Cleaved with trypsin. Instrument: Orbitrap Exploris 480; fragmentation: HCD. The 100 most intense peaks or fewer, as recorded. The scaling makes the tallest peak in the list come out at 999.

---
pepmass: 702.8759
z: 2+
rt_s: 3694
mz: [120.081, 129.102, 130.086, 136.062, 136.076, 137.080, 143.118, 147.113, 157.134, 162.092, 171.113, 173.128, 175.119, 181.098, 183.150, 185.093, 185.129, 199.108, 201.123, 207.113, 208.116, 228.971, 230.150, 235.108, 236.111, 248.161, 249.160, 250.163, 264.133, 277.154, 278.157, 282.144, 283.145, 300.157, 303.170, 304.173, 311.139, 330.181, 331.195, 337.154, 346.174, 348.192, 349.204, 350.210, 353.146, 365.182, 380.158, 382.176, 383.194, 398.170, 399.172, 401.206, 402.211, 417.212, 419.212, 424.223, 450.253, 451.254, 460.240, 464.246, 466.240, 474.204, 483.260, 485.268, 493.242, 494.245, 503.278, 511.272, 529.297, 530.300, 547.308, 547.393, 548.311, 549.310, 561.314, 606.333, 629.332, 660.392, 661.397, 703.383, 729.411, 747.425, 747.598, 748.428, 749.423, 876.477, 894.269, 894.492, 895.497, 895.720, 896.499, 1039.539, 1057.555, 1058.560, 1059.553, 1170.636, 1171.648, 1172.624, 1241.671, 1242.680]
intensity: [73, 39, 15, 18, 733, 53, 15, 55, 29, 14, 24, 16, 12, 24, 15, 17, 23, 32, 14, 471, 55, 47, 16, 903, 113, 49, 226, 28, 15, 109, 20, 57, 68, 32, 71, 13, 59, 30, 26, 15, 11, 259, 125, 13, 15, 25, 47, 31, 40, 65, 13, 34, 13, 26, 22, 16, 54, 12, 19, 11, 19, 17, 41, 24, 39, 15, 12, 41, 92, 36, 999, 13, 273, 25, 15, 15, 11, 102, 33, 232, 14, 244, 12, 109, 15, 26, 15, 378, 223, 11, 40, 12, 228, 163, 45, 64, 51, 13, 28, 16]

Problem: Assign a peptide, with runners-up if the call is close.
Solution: YALYFSIPTTTK
Confidence: 0.99
Also possible: none found

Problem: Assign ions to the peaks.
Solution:
  547.308 y5
  235.108 b2
  136.076 Imm-Y
  207.113 a2
  894.492 y8
  548.311 y5 13C
  348.192 b3
  747.425 y7
  1057.555 y9
  249.160 internal LY-CO
  895.497 y8 13C
  1058.560 y9 13C
  349.204 y3
  236.111 b2 13C
  277.154 internal LY
  748.428 y7 13C
  660.392 y6
  529.297 y5-H2O
  120.081 Imm-F
  283.145 internal YF-CO
  398.170 internal YFS
  1170.636 y10
  311.139 internal YF
  282.144 internal PTT-H2O
  208.116 a2 13C
  147.113 y1
  450.253 y4
  137.080 Imm-Y 13C
  1171.648 y10 13C
  248.161 y2
  380.158 internal YFS-H2O
  896.499 y8 13C2
  493.242 b4-H2O
  129.102 y1-H2O
  530.300 y5-H2O 13C
  661.397 y6 13C
  300.157 internal PTT
  199.108 internal PT
  330.181 b3-H2O
  157.134 internal AL-CO
  1241.671 y11
  250.163 internal LY-CO 13C
  331.195 y3-H2O
  876.477 y8-H2O
  549.310 y5 13C2
  181.098 internal PT-H2O
  171.113 internal PT-CO
  185.129 internal AL
  278.157 internal LY 13C
  424.223 internal LYF
  173.128 internal SI-CO
  230.150 y2-H2O
  1242.680 y11 13C
  494.245 b4-H2O 13C
  130.086 y1-NH3
  201.123 internal SI
  729.411 y7-H2O
  350.210 y3 13C
  399.172 internal YFS 13C
  451.254 y4 13C
  1039.539 y9-H2O

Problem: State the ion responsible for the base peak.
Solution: The ion y5 gives the peak at m/z 547.308; it corresponds to the last 5 residues (PTTTK), charge 1+.

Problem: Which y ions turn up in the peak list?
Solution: y1, y2, y3, y4, y5, y6, y7, y8, y9, y10 and y11.

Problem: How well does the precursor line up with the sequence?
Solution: The error is +2.5 ppm, given a calculated m/z of 702.8741.